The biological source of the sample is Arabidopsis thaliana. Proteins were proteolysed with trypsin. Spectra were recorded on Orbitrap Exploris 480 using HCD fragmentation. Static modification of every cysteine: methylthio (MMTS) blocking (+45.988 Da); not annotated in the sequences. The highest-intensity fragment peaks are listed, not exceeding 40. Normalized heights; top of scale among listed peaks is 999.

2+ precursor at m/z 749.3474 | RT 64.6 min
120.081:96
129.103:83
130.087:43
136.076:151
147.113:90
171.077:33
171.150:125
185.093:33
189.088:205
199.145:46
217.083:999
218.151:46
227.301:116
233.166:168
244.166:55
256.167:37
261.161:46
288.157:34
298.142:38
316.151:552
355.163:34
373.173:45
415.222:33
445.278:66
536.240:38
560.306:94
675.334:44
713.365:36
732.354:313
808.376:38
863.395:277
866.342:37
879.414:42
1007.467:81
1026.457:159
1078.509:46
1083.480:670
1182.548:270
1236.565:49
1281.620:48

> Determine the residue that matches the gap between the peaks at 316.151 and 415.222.
A difference of 99.071 is observed; it matches valine (V), residue mass 99.068.

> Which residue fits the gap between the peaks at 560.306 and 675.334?
The observed gap, 115.028, agrees with the residue mass of aspartate (D), 115.027.

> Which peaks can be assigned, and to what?
y1 (147.11), y2 (218.15), y4 (445.28), y5 (560.31), y6 (675.33), y7 (732.35), y8 (863.40), y9 (1026.46), y10 (1083.48), y11 (1182.55), y12 (1281.62), b2 (217.08), b3 (316.15), b4 (415.22), y1-H2O (129.10), y1-NH3 (130.09), b3-H2O (298.14), a2 (189.09), a3 (288.16), int VV-CO (171.15), int VV (199.15), int VVG (256.17), imm. Y (136.08)

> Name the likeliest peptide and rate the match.
SEVVGYMGDDNLAK [99%]

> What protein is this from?
Malate dehydrogenase 1, mitochondrial (At1g53240, Q9ZP06), residues 80 to 93; it is shared, with other genes numbering 3.

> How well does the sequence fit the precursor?
The expected m/z is 749.3481, making the error -1.0 ppm.

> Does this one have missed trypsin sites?
None.

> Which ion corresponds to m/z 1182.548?
At m/z 1182.548 the ion is y11, which denotes the last 11 residues (VGYMGDDNLAK), charge 1+.